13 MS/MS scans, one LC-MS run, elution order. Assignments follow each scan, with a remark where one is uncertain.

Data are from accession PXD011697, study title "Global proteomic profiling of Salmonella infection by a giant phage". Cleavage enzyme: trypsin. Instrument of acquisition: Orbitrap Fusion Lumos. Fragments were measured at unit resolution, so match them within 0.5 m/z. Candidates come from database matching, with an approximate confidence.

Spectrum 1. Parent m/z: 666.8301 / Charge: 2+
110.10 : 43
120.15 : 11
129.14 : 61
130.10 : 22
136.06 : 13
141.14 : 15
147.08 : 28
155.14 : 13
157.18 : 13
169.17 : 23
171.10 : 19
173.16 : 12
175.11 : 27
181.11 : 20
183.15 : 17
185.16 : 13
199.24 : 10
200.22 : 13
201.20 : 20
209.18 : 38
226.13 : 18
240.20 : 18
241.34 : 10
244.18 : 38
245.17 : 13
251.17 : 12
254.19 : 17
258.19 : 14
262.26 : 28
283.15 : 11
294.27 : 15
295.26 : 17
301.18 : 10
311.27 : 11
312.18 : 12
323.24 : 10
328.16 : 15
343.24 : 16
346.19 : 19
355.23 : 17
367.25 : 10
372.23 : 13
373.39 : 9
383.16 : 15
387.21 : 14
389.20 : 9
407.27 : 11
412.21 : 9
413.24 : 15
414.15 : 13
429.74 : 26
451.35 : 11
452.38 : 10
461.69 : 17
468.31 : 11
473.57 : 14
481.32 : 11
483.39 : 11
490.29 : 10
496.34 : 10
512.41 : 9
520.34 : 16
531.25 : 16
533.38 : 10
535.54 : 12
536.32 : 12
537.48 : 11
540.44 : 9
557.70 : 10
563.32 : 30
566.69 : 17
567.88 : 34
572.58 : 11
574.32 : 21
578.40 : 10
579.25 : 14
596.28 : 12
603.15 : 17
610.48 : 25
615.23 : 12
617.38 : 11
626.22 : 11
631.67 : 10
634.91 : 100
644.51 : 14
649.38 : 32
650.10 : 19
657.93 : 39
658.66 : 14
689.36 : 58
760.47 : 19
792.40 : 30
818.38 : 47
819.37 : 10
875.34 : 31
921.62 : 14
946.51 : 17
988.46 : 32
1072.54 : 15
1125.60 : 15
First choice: LSADKEGW(diox)APAR [85%]
Modifications: dioxidation on W8 | Chemical formula: C57H89N17O20
Annotated peaks:
  175.11 y1
  343.24 y3
  689.36 y6
  818.38 y7
  946.51 y8
  610.48 y11(2+)
  201.20 b2
  387.21 b4
  157.18 y1-H2O
  183.15 b2-H2O
  254.19 b3-H2O
  173.16 a2
  244.18 a3
  657.93 p-H2O(2+)
  819.37 y7+i

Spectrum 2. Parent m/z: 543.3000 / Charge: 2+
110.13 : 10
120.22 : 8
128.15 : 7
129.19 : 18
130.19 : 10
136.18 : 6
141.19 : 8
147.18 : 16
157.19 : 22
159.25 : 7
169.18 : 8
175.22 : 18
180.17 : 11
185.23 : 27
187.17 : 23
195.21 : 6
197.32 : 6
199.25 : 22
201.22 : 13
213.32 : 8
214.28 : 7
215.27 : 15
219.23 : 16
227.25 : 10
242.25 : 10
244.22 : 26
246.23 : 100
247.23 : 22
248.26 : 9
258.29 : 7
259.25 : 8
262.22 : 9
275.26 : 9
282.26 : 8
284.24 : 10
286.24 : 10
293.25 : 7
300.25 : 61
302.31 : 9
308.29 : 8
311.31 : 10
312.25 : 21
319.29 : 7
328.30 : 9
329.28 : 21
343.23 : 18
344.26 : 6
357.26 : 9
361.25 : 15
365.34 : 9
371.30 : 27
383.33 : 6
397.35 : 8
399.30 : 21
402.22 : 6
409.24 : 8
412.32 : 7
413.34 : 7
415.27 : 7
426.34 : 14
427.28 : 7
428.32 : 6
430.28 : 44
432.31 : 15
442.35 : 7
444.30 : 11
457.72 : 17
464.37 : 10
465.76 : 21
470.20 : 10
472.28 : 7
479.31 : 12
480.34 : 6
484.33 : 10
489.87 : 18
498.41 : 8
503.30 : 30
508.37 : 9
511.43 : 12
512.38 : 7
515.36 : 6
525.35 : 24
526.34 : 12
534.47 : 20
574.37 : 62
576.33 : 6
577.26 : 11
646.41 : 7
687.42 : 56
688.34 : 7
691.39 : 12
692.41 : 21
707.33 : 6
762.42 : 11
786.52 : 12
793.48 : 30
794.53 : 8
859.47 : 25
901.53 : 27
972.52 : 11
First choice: LADVLAAAN(deam)AR [98%]
Modifications: deamidation on N9 | Chemical formula: C46H80N14O16
Annotated peaks:
  175.22 y1
  246.23 y2
  361.25 y3
  432.31 y4
  503.30 y5
  574.37 y6
  687.42 y7
  786.52 y8
  901.53 y9
  972.52 y10
  185.23 b2
  300.25 b3
  399.30 b4
  512.38 b5
  343.23 y3-H2O
  415.27 y4-NH3
  282.26 b3-H2O
  371.30 a4
  157.19 a2 or y1-H2O
  534.47 p-H2O(2+)
  688.34 y7+i

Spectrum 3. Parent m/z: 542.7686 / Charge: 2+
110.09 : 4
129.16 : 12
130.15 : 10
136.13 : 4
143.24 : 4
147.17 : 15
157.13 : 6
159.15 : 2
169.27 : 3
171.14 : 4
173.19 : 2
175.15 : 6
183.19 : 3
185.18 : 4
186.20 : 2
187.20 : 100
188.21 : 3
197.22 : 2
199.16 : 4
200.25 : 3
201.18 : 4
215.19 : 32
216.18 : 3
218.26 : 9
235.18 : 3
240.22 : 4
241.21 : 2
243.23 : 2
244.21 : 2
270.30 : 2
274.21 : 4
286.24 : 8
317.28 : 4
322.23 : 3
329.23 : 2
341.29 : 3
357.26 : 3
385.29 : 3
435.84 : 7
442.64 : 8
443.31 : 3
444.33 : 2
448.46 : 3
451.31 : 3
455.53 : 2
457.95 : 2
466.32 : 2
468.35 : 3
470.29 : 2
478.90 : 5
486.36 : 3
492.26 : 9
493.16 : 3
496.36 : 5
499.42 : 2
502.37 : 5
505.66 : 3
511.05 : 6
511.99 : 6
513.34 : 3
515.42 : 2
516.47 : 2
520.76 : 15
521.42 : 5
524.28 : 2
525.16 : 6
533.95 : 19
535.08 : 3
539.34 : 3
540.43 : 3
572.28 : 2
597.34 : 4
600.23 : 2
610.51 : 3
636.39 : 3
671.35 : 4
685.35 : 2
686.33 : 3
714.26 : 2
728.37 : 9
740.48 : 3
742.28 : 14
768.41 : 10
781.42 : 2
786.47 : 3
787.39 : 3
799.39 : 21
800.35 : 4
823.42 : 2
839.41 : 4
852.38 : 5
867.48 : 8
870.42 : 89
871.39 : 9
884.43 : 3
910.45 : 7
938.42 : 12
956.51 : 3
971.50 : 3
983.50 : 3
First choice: TLAAMEEVAK + a sodium ion in place of a proton (+21.982 Da) (site open) [90%]
Annotated peaks:
  147.17 y1
  218.26 y2
  317.28 y3
  597.34 y5
  728.37 y6
  799.39 y7
  870.42 y8
  983.50 y9
  492.26 y9(2+)
  215.19 b2
  286.24 b3
  357.26 b4
  768.41 b7
  867.48 b8
  938.42 b9
  129.16 y1-H2O
  201.18 y2-NH3
  781.42 y7-H2O
  197.22 b2-H2O
  470.29 b5-H2O
  187.20 a2
  329.23 a4
  533.95 p-H2O(2+)
  800.35 y7+i
  871.39 y8+i

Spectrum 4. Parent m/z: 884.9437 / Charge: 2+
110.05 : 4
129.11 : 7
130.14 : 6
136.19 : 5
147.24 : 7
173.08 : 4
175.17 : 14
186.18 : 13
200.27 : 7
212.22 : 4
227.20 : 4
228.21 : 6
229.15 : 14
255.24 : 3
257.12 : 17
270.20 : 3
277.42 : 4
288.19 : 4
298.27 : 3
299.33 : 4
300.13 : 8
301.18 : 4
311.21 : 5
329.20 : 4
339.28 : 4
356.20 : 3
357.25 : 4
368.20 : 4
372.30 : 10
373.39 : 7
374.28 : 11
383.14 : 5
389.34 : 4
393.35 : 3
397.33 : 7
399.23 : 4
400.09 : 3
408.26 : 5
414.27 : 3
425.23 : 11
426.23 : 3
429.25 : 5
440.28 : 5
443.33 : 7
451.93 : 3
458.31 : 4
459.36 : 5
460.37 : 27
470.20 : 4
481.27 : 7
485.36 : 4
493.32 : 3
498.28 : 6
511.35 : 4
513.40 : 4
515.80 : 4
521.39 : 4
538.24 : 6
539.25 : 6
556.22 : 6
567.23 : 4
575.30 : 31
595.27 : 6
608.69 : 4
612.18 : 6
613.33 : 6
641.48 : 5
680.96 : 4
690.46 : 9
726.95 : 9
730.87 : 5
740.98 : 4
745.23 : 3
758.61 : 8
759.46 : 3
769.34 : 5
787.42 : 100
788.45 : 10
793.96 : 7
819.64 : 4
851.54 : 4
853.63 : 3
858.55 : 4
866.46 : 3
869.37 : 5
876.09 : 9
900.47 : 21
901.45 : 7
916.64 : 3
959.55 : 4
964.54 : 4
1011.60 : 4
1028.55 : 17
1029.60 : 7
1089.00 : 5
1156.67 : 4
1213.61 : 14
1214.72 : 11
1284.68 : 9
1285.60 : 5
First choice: LN(deam)AGQAGQQLPDDATLR [95%]
Modifications: deamidation on N2 | Chemical formula: C73H121N23O28
Annotated peaks:
  175.17 y1
  288.19 y2
  389.34 y3
  460.37 y4
  575.30 y5
  690.46 y6
  787.42 y7
  900.47 y8
  1028.55 y9
  1156.67 y10
  1213.61 y11
  1284.68 y12
  229.15 b2
  300.13 b3
  357.25 b4
  485.36 b5
  556.22 b6
  613.33 b7
  869.37 b9
  270.20 y2-H2O
  372.30 y3-NH3
  443.33 y4-NH3
  1011.60 y9-NH3
  339.28 b4-H2O
  538.24 b6-H2O
  595.27 b7-H2O
  964.54 b10-H2O
  329.20 a4
  876.09 p-H2O(2+)
  788.45 y7+i
  901.45 y8+i
  1029.60 y9+i
  1214.72 y11+i
  1285.60 y12+i

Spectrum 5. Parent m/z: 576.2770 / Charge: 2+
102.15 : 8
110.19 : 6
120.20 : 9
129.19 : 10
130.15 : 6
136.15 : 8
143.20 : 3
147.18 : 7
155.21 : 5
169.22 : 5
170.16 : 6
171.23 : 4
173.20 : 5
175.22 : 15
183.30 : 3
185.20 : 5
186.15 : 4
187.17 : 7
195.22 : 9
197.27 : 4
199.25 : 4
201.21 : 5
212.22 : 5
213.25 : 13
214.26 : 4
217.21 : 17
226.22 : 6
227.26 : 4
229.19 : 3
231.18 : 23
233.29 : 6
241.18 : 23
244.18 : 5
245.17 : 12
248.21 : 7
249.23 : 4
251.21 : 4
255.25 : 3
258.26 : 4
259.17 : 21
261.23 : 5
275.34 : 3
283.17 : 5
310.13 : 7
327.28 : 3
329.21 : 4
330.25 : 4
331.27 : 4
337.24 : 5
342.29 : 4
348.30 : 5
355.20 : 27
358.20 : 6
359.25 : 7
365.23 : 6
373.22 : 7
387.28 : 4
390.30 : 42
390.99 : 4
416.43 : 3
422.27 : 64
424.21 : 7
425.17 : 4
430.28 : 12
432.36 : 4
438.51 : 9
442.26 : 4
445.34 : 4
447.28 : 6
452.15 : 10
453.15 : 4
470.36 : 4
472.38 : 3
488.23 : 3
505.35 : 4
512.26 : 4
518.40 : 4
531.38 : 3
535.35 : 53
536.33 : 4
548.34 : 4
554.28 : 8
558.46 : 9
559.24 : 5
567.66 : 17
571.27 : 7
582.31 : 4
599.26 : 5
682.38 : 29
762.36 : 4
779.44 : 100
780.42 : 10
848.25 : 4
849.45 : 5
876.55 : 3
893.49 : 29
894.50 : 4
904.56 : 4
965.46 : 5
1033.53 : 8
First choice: EENPFLGW(kyn)R [90%]
Modifications: oxidation to kynurenine on W8 | Chemical formula: C52H74N14O16
Annotated peaks:
  175.22 y1
  365.23 y2
  422.27 y3
  535.35 y4
  682.38 y5
  779.44 y6
  390.30 y6(2+)
  893.49 y7
  259.17 b2
  373.22 b3
  470.36 b4
  241.18 b2-H2O
  355.20 b3-H2O
  452.15 b4-H2O
  599.26 b5-H2O
  102.15 a1
  231.18 a2
  567.66 p-H2O(2+)
  120.20 Imm-F
  536.33 y4+i
  780.42 y6+i
  894.50 y7+i

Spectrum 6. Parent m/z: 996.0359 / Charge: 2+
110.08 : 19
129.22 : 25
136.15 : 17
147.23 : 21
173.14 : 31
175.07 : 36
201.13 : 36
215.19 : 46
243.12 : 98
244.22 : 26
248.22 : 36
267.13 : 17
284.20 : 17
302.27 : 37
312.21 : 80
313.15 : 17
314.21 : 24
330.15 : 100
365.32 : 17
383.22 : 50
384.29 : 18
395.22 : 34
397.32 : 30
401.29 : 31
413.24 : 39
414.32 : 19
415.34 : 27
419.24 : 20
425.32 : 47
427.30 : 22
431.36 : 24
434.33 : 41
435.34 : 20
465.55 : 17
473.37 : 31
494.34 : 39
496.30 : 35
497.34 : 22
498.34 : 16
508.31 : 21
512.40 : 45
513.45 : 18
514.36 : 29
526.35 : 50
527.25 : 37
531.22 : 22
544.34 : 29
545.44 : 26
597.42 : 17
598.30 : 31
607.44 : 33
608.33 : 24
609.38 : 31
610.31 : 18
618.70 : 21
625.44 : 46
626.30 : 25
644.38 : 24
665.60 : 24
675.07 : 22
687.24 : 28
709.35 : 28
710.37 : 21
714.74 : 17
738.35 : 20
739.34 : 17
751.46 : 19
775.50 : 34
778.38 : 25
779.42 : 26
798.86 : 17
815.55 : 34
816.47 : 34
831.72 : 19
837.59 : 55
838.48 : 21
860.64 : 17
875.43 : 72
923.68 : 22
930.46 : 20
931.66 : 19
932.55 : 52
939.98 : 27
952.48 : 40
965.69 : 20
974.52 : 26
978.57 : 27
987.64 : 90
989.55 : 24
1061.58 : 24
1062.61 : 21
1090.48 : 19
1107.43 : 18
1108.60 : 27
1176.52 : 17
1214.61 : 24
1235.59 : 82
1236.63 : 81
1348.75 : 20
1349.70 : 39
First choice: LESITVLPADDKGPVSVTK and a sodium ion in place of a proton (+21.982 Da), position not fixed by the fragments [90%]
Annotated peaks:
  147.23 y1
  248.22 y2
  434.33 y4
  815.55 y8
  930.46 y9
  1235.59 y12
  1348.75 y13
  675.07 y13(2+)
  831.72 y16(2+)
  875.43 y17(2+)
  243.12 b2
  330.15 b3
  544.34 b5
  1061.58 b10
  1176.52 b11
  312.21 b3-H2O
  425.32 b4-H2O
  526.35 b5-H2O
  625.44 b6-H2O
  738.35 b7-H2O
  215.19 a2
  302.27 a3
  415.34 a4
  626.30 b6-H2O+i

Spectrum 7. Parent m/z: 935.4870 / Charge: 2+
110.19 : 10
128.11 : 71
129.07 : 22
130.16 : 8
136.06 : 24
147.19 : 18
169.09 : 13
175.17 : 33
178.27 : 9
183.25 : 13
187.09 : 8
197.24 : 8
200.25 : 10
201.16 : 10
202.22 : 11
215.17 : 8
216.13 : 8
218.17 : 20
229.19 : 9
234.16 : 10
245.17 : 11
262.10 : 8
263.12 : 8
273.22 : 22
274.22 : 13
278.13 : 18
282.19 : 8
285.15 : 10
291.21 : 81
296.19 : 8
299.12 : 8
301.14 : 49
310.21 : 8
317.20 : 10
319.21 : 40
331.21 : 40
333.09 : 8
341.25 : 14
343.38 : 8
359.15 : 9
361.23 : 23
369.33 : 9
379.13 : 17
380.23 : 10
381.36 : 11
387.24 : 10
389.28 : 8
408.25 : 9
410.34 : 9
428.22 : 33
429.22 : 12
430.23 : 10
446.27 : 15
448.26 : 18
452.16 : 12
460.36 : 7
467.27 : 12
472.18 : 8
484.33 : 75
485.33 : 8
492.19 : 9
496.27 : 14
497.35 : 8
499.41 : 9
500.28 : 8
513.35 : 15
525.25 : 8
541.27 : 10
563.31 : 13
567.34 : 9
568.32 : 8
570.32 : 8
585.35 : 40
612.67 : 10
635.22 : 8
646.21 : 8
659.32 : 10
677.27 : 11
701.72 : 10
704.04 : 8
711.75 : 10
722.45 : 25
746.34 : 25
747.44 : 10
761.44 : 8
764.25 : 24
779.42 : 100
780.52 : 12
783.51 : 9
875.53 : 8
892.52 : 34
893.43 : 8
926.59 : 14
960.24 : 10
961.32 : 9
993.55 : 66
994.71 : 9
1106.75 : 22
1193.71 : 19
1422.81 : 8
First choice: (ac)-IYEDNSLTIGHTPLVR [75%]
Annotated peaks:
  175.17 y1
  274.22 y2
  387.24 y3
  484.33 y4
  585.35 y5
  722.45 y6
  779.42 y7
  892.52 y8
  993.55 y9
  1106.75 y10
  1193.71 y11
  1422.81 y13
  319.21 b2
  448.26 b3
  563.31 b4
  677.27 b5
  764.25 b6
  369.33 y3-H2O
  467.27 y4-NH3
  567.34 y5-H2O
  761.44 y7-H2O
  875.53 y8-NH3
  301.14 b2-H2O
  659.32 b5-H2O
  746.34 b6-H2O
  128.11 a1
  291.21 a2
  926.59 p-H2O(2+)
  110.19 Imm-H
  136.06 Imm-Y
  485.33 y4+i
  747.44 b6-H2O+i
  780.52 y7+i
  893.43 y8+i
  994.71 y9+i

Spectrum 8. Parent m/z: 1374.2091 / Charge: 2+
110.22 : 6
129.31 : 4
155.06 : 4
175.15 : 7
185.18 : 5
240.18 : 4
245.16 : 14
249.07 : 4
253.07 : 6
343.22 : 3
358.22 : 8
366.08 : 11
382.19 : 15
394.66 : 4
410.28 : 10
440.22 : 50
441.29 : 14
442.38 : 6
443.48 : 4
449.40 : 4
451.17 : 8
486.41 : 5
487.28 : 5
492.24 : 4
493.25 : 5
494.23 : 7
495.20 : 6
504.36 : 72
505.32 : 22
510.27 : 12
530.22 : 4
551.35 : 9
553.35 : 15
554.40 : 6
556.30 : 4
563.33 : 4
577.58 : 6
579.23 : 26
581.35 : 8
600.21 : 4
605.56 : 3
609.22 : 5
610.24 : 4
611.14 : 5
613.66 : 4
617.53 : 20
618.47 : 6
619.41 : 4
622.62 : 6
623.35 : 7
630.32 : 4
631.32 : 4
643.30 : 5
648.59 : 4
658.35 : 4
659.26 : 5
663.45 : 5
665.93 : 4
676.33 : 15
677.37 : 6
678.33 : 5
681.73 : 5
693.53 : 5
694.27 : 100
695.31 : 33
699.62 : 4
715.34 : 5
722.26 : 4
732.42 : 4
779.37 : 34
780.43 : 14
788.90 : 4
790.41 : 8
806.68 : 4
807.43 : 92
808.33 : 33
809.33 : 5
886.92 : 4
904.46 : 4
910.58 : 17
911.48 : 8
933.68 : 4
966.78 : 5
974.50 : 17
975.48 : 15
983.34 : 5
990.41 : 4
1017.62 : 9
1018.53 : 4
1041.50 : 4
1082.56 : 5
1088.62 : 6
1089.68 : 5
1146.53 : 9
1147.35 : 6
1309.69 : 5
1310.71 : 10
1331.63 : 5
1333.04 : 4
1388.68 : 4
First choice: LAQEHDIPLAQTVAIGDGANDLPM(ox)IK with an M+1 precursor [98%]
Modifications: oxidation on M24 | Chemical formula: C119H196N32O40S
Annotated peaks:
  504.36 y4
  617.53 y5
  732.42 y6
  974.50 y9
  1146.53 y11
  185.18 b2
  579.23 b5
  694.27 b6
  807.43 b7
  904.46 b8
  1017.62 b9
  1088.62 b10
  676.33 b6-H2O
  790.41 b7-NH3
  551.35 a5
  779.37 a7
  110.22 Imm-H
  505.32 y4+i
  618.47 y5+i
  695.31 b6+i
  808.33 b7+i
  1018.53 b9+i
  1147.35 y11+i

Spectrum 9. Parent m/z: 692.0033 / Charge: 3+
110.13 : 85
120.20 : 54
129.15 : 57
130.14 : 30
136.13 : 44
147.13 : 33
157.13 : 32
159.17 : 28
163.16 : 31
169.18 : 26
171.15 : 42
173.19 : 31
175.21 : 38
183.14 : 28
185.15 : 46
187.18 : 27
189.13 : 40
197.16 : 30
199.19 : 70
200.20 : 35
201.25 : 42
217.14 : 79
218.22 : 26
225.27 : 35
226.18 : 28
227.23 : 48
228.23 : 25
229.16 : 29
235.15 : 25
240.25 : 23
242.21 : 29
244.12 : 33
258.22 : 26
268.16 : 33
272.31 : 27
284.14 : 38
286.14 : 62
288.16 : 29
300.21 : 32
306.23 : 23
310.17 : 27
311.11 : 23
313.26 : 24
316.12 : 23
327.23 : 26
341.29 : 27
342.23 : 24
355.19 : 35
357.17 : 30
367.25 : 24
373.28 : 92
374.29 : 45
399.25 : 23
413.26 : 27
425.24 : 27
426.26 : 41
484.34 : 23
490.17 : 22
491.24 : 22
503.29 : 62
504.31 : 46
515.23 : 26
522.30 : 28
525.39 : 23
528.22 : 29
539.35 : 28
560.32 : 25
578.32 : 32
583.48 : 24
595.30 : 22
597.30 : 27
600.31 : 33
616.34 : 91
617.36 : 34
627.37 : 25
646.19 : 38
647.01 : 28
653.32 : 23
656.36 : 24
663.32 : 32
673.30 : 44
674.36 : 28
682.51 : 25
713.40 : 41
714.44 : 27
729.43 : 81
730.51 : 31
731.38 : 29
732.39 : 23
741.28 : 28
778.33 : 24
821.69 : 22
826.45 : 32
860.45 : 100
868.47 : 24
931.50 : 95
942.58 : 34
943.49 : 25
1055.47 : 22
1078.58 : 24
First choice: KQPEEELQETLTELDDR with an M+1 precursor [50%]; else DIRDPM(ox)ELLDEVENELK [5%]
Another sequence also explains some of the peaks.
Annotated peaks (first sequence):
  175.21 y1
  860.45 y14(2+)
  129.15 b2(2+)
  242.21 b4(2+)
  741.28 b6
  663.32 b11(2+)
  778.33 b13(2+)
  157.13 y1-H2O
  595.30 b5-NH3
  229.16 a2

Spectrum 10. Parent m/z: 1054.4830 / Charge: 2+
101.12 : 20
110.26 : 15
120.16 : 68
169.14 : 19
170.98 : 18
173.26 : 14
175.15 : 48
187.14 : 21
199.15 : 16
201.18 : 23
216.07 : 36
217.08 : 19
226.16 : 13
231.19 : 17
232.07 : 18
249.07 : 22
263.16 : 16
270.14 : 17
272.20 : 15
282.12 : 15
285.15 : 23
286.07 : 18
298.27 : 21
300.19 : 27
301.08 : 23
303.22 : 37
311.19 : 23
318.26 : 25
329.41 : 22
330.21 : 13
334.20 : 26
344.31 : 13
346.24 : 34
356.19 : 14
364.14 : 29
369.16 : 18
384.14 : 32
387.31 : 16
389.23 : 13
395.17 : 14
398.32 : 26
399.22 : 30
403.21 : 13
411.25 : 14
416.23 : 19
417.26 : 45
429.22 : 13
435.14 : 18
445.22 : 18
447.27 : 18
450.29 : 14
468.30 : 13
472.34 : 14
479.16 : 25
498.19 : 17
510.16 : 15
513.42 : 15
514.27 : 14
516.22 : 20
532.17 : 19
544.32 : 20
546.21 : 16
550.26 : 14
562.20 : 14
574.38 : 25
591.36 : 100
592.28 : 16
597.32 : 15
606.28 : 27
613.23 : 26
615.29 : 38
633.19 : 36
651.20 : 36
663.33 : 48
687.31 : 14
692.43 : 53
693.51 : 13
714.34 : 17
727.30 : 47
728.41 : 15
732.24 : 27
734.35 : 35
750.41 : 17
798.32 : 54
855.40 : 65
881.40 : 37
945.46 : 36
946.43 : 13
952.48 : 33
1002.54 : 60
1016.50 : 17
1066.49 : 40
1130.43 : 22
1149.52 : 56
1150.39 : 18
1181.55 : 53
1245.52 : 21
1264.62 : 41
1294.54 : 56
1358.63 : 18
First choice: ADFTDTVIDNAFAGGYM(ox)AGR [90%]
Modifications: oxidation on M17 | Chemical formula: C91H134N24O32S
Annotated peaks:
  175.15 y1
  232.07 y2
  303.22 y3
  450.29 y4
  613.23 y5
  727.30 y7
  798.32 y8
  945.46 y9
  1016.50 y10
  1130.43 y11
  1245.52 y12
  1358.63 y13
  187.14 b2
  334.20 b3
  435.14 b4
  550.26 b5
  651.20 b6
  750.41 b7
  285.15 y3-H2O
  169.14 b2-H2O
  417.26 b4-H2O
  532.17 b5-H2O
  633.19 b6-H2O
  732.24 b7-H2O
  120.16 Imm-F
  728.41 y7+i
  946.43 y9+i

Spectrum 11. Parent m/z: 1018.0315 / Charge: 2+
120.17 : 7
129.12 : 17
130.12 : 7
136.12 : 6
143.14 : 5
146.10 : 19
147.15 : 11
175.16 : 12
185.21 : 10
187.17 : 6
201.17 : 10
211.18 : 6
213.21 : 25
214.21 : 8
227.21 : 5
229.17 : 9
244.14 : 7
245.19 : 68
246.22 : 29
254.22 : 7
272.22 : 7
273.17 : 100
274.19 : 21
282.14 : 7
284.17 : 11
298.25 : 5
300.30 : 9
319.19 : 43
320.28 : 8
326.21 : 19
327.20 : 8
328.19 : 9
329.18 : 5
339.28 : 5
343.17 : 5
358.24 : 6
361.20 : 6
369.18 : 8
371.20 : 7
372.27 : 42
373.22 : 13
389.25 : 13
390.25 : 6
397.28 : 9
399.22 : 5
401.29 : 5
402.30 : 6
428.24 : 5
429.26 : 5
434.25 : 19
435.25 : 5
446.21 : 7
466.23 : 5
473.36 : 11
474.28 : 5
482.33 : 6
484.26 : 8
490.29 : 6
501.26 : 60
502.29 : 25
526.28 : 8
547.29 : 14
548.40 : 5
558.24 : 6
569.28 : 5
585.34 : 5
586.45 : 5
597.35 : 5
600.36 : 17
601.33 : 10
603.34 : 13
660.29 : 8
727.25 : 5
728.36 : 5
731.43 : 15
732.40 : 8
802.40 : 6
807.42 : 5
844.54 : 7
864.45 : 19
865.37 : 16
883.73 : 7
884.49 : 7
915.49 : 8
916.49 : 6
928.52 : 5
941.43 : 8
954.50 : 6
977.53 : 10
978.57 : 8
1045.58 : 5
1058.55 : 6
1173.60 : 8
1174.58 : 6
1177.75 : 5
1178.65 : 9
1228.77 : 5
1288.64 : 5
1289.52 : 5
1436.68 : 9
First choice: (+26)-VFVEVFDEEALKLEDVK [90%]
Modifications: an acetaldehyde adduct on the N-terminus
Annotated peaks:
  147.15 y1
  246.22 y2
  361.20 y3
  490.29 y4
  603.34 y5
  731.43 y6
  844.54 y7
  915.49 y8
  1288.64 y11
  273.17 b2
  372.27 b3
  501.26 b4
  600.36 b5
  129.12 y1-H2O
  229.17 y2-NH3
  343.17 y3-H2O
  585.34 y5-H2O
  245.19 a2
  473.36 a4
  1173.60 y10 or b10-H2O
  120.17 Imm-F
  373.22 b3+i
  502.29 b4+i
  732.40 y6+i
  1289.52 y11+i

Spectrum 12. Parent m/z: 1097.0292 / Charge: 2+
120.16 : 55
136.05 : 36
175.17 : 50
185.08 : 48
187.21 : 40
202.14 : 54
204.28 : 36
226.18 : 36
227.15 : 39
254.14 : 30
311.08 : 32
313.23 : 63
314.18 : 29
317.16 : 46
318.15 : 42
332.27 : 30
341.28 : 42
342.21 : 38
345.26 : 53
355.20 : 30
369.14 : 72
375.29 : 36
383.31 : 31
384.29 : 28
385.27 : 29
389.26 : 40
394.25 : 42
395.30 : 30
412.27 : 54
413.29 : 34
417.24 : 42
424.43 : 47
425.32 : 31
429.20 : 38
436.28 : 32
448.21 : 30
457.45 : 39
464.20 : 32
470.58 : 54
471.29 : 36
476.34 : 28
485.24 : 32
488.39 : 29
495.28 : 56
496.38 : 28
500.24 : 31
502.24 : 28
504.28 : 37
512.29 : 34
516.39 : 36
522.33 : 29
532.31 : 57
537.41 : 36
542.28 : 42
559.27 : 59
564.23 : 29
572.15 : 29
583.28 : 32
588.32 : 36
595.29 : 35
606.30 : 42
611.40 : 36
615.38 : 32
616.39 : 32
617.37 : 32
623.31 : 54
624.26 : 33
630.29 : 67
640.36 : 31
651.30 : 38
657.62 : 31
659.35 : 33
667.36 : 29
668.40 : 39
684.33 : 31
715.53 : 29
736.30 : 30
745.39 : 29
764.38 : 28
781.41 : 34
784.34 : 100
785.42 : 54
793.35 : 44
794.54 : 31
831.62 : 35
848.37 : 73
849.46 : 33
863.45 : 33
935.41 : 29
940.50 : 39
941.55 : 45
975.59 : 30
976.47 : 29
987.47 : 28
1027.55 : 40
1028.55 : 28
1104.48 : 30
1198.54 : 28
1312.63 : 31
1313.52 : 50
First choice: NSDFFGLVDGLSFGIQ(deam)YQGK [20%]; else NSDFFGLVDGLSFGIQYQGK with an M+1 precursor [20%]
A deamidated peptide is hard to tell from a heavier isotope of the unmodified one.
Annotated peaks (first sequence):
  204.28 y2
  332.27 y3
  495.28 y4
  941.55 y8
  1028.55 y9
  1198.54 y11
  202.14 b2
  317.16 b3
  464.20 b4
  611.40 b5
  668.40 b6
  781.41 b7
  606.30 y5-H2O
  185.08 b2-NH3
  651.30 b6-NH3
  764.38 b7-NH3
  863.45 b8-NH3
  120.16 Imm-F
  136.05 Imm-Y

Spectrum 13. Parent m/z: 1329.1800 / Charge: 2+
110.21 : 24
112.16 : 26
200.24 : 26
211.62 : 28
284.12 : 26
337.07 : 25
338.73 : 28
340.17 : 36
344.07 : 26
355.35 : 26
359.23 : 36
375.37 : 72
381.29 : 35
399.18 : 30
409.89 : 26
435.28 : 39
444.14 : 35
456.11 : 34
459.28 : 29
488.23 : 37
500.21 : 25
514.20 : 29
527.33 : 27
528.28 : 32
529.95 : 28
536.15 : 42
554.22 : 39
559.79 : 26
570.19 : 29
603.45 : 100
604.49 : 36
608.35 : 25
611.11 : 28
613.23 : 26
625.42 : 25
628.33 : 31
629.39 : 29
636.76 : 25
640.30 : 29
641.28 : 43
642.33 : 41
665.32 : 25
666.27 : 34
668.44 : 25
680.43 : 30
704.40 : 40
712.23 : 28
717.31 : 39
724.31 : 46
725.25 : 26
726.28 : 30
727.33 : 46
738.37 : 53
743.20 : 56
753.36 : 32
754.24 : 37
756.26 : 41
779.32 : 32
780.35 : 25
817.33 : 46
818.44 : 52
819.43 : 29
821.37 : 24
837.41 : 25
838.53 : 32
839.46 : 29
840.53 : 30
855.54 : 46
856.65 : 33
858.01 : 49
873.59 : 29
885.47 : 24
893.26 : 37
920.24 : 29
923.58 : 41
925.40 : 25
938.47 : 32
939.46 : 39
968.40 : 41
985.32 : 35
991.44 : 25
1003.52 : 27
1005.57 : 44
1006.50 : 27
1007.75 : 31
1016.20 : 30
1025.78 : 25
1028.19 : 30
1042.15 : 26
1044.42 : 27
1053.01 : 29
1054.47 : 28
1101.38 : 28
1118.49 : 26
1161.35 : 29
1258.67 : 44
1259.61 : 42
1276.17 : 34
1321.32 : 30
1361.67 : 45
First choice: VLAQDNTLTIQVGAN(deam)DGETIDIDLK [70%]; else VLAQDN(deam)TLTIQVGANDGETIDIDLK [10%]; else VLAQ(deam)DNTLTIQVGANDGETIDIDLK [5%]
The doubt is over which residue is modified.
Annotated peaks (first sequence):
  375.37 y3
  488.23 y4
  603.45 y5
  817.33 y7
  1003.52 y9
  1118.49 y10
  1361.67 y13
  284.12 b3
  527.33 b5
  641.28 b6
  855.54 b8
  837.41 b8-H2O
  838.53 b8-NH3
  938.47 b9-H2O
  939.46 b9-NH3
  613.23 a6
  604.49 y5+i
  856.65 b8+i